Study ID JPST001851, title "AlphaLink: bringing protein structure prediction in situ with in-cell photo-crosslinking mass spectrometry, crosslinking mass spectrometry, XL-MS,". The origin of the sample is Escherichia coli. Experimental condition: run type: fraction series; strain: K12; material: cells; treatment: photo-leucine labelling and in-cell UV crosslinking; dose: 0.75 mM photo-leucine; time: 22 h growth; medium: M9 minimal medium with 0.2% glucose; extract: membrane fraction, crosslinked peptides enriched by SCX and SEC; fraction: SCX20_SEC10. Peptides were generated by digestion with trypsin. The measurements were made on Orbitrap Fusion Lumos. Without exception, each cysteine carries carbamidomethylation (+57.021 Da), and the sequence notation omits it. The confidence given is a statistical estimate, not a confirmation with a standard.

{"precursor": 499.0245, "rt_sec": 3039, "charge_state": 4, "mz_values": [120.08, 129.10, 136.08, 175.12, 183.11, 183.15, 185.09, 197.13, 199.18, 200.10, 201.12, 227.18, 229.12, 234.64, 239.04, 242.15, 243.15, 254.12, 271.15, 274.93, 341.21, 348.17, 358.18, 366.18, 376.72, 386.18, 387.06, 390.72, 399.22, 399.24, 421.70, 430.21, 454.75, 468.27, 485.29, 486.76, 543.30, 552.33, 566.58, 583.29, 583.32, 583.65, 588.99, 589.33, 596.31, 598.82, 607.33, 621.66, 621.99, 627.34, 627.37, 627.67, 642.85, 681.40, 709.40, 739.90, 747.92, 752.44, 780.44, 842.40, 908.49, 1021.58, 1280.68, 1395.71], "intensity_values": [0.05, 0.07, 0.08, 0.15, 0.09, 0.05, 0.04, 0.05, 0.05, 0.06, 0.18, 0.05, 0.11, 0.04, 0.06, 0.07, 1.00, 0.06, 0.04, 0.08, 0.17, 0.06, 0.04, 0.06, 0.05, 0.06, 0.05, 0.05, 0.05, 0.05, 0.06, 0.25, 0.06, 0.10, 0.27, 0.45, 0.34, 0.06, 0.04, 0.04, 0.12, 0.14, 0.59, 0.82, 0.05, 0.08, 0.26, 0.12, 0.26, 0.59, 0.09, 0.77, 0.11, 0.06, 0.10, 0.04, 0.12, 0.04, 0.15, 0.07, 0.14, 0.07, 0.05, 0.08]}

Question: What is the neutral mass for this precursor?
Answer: Result 1992.069 Da; calc: (m/z − 1.00728) × 4.

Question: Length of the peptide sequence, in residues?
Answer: It contains 17 residues.

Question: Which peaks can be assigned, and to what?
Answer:
  175.12 y1
  485.29 y4
  243.15 y4^2
  366.18 y6^2
  430.21 y7^2
  486.76 y8^2
  543.30 y9^2
  607.33 y10^2
  642.85 y11^2
  747.92 y13^2
  588.99 y15^3
  627.34 y16^3
  229.12 b2
  596.31 b5
  709.40 b6
  780.44 b7
  390.72 b7^2
  908.49 b8
  454.75 b8^2
  1021.58 b9
  468.27 y4-NH3
  234.64 y4-NH3^2
  583.29 y5-NH3
  842.40 y7-NH3
  421.70 y7-NH3^2
  598.82 y10-NH3^2
  201.12 a2
  681.40 a6
  752.44 a7
  199.18 int(LL-CO)
  200.10 int(AQ)
  227.18 int(LL)
  242.15 int(QL)
  271.15 int(NR)
  386.18 int(DNR)
  589.33 y15^3 13C
  627.67 y16^3 13C

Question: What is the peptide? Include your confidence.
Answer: LDNRPLAQLLQMDGPRR, probability 0.99